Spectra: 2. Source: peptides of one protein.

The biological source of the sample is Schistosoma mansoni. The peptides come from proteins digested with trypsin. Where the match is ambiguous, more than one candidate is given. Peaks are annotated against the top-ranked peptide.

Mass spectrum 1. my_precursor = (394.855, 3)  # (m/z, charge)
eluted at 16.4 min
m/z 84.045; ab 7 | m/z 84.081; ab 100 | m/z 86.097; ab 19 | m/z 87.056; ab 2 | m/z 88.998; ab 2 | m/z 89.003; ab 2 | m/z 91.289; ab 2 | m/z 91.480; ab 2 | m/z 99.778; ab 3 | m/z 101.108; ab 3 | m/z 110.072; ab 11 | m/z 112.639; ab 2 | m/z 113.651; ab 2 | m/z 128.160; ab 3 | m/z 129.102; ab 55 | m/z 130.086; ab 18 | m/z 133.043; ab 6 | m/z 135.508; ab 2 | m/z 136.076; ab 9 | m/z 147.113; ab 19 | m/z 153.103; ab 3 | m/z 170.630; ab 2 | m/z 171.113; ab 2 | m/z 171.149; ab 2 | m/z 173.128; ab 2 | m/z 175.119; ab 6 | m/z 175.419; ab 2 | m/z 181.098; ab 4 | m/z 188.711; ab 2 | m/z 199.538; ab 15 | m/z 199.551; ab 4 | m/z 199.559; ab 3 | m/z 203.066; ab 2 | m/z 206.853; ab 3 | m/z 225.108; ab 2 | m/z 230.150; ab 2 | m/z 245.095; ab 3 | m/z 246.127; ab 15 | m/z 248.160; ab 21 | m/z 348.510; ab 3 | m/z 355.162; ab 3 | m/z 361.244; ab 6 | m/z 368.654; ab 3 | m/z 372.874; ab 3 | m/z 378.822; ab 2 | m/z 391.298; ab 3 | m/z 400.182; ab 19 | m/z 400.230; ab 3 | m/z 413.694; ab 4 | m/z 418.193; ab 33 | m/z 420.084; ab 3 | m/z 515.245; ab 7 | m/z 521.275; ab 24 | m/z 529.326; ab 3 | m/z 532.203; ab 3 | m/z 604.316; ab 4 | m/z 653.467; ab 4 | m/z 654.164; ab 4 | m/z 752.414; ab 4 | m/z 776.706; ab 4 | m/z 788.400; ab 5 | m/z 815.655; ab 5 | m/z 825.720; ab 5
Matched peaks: 147.113 [y1], 248.160 [y2], 361.244 [y3], 521.275 [y4], 418.193 [b4], 515.245 [b5], 129.102 [y1-H2O], 130.086 [y1-NH3], 230.150 [y2-H2O], 604.316 [y5-CH4SO], 788.400 [y7-CH4SO], 400.182 [b4-H2O], 101.108 [a1], 84.081 [K-NH3 immonium], 86.097 [L/I immonium], 133.043 [C(cam) immonium]
Possible sequences:
- KSDSPM[+15.9949]C[+57.0215]ITK (confidence 0.99)

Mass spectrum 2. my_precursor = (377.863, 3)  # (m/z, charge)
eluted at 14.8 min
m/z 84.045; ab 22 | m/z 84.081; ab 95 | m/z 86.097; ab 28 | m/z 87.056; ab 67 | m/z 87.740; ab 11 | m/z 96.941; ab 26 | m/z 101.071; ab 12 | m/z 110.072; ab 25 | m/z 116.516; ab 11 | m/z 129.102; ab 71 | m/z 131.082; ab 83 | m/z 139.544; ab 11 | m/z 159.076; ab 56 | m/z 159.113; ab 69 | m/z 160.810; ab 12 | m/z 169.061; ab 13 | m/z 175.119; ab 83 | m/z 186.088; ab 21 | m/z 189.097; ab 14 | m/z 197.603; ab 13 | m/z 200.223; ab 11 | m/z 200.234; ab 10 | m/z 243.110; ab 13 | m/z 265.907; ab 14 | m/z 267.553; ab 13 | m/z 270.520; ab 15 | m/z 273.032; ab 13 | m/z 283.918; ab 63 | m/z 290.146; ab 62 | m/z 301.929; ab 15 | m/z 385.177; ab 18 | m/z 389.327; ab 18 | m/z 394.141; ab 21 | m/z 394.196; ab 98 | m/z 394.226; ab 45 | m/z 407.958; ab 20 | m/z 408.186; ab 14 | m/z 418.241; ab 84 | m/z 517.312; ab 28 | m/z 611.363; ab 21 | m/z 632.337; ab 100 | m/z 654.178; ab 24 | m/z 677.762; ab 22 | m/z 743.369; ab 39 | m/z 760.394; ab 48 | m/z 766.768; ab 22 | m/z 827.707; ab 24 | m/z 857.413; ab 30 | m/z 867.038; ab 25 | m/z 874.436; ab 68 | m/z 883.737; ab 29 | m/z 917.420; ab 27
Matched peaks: 175.119 [y1], 290.146 [y2], 418.241 [y3], 517.312 [y4], 632.337 [y5], 760.394 [y6], 874.436 [y7], 743.369 [y6-NH3], 857.413 [y7-NH3], 159.113 [a2], 84.045 [Q-NH3 immonium], 84.081 [K-NH3 immonium], 87.056 [N immonium], 101.071 [Q immonium]
Possible sequences:
- VSANQDVKDR (confidence 0.99)

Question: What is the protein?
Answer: Tr-type G domain-containing protein (A0A5K4F8X9).

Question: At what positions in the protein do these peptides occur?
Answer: VSANQDVKDR (614-623), KSDSPMCITK (768-777).

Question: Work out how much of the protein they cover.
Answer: 20 of 850 residues covered (2%).